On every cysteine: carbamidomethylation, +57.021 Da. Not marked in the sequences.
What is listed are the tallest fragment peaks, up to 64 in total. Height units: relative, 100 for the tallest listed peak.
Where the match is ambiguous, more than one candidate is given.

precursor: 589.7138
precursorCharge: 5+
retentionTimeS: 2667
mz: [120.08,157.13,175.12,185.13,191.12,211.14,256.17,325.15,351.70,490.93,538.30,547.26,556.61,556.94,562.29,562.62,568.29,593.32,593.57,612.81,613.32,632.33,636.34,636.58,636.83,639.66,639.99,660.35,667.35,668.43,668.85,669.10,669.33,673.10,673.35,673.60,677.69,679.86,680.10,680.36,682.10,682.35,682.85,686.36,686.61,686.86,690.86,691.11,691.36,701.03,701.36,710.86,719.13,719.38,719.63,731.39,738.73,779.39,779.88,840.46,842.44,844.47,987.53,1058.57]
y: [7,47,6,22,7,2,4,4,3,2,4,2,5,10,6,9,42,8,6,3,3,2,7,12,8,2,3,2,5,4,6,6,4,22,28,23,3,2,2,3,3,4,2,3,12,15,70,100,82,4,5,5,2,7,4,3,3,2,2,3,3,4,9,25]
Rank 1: ALAFGDRIALVDQHGRHTYRELYSR (confident, 99%)
Modified residues: none; Formula: C130H202N42O37; Calculated mass: 2943.5216 Da; Matched intensity: 47%; Backbone bonds with an ion: 12 of 24; From protein: Malonate--CoA ligase ACSF3, mitochondrial (ACSF3, Q4G176); Protein positions: 50-74; Order not fixed by the main ion series: A1-L2, F4-R7, A9-L10, V11-D12, Q13-H14, H17-R20, L22-S24
Peak labels:
120.08 imm F
157.13 a2
175.12 y1
185.13 b2
256.17 b3
538.30 y4
568.29 y13^3+
612.81 y9^2+
613.32 y9^2+ 13C
639.66 y15^3+
639.99 y15^3+ 13C
667.35 y5
682.35 y10-NH3^2+
690.86 y10^2+
691.36 y10^2+ 13C
701.03 y17^3+
701.36 y17^3+ 13C
710.86 y11-NH3^2+
719.38 y11^2+
731.39 b7
738.73 y18^3+
779.39 y12-NH3^2+
779.88 y12-NH3^2+ 13C
844.47 b8

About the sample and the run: The biological source of the sample is Homo sapiens. The digesting enzyme was trypsin. Acquired with HCD fragmentation.